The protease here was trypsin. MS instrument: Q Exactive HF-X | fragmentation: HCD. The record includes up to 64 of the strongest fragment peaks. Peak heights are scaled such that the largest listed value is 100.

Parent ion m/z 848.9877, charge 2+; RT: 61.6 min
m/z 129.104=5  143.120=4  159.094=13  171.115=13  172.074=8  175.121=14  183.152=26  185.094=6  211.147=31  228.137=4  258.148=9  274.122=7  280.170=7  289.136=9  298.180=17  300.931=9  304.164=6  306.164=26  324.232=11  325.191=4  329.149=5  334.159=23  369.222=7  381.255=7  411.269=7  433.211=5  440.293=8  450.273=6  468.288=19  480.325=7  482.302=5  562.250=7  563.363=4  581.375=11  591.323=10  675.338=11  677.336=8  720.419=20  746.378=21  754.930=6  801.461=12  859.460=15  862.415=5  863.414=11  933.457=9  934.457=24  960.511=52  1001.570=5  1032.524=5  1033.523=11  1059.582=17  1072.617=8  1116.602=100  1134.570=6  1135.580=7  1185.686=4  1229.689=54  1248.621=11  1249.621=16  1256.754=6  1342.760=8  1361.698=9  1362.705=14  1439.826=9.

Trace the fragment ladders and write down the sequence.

At charge 2+, a precursor m/z of 848.9877 gives a neutral mass of 1695.961 Da.

The y-ion series, read from the C-terminus, with a start of 19.018 (water plus a proton):
y1 175.121: +156.103 = R
y2 304.164: +129.043 = E
y3 433.211: +129.047 = E
y4 562.250: +129.039 = E
y5 675.338: +113.088 = L/I
y6 746.378: +71.040 = A
y7 859.460: +113.082 = L/I
y8 960.511: +101.051 = T
y9 1059.582: +99.071 = V
y10 1116.602: +57.020 = G
y11 1229.689: +113.087 = L/I
y13 1439.826: +210.137 = a gap that may be L/I + P (this step gives no order)
What is left from the last y ion to MH+: 257.14 = a gap that may be E + K, or R + T (this step gives no order)

With a proton (1.007) as the starting point, the b ladder from the N-terminus reads:
b2 171.115: +170.108 = a gap that may be A + V, or G + L/I (this step gives no order)
b3 258.148: +87.033 = S
b5 468.288: +210.140 = a gap that may be L/I + P (this step gives no order)
b6 581.375: +113.087 = L/I

So far the sequence reads (170.108 Da)S(210.140 Da)LGVTLALEEER, with masses in place of the unread parts. L is written for L/I.

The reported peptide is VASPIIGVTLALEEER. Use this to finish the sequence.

VA accounts for the 170.108 gap (calc. 170.106).
PI accounts for the 210.140 gap (calc. 210.137).
Its calculated mass is 1695.941 Da, and the precursor gives 1695.961.

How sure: 99%
Fragment annotation: {"143.120": "a2", "171.115": "b2", "175.121": "y1", "183.152": "internal-PI-CO", "185.094": "internal-SP", "211.147": "internal-PI", "258.148": "b3", "280.170": "internal-SPI-H2O", "298.180": "internal-SPI", "304.164": "y2", "324.232": "internal-PII", "381.255": "internal-PIIG", "411.269": "internal-SPII", "433.211": "y3", "440.293": "a5", "450.273": "b5-H2O", "468.288": "b5", "480.325": "internal-PIIGV", "562.250": "y4", "563.363": "b6-H2O", "581.375": "b6", "675.338": "y5", "720.419": "y13²⁺", "746.378": "y6", "754.930": "y14-H2O²⁺", "859.460": "y7", "960.511": "y8", "1059.582": "y9", "1116.602": "y10", "1229.689": "y11", "1439.826": "y13"}